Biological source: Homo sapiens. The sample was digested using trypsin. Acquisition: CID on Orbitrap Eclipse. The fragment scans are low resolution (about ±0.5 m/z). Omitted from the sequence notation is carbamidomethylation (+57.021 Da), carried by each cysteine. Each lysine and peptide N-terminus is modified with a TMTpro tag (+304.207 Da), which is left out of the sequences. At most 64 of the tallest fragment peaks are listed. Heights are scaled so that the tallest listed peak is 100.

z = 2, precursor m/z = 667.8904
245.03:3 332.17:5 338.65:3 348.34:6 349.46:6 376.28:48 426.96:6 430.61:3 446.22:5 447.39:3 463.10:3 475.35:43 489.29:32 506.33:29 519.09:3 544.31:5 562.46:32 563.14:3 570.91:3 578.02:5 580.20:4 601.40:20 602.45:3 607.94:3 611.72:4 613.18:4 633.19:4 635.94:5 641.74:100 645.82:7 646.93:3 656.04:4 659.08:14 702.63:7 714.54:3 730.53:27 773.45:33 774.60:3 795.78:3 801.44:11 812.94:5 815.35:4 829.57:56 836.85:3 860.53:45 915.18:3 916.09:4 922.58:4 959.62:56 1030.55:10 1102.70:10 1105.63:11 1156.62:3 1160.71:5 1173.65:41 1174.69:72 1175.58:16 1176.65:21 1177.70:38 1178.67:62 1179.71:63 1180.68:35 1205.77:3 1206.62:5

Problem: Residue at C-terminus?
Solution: Arginine, symbol R.

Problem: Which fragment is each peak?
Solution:
506.33  y4
773.45  y7 +PAV
860.53  y8 +S
959.62  y9 +V
376.28  b1 +A
475.35  b2 +V
562.46  b3 +S
730.53  b5 +PA
829.57  b6 +V
1160.71  b9 +PFS
489.29  y4-NH3
544.31  b3-H2O
348.34  a1
659.08  p-H2O^2
774.60  y7 iso1

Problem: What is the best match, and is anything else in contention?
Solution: AVSPAVPFSR
Conf.: high, 99%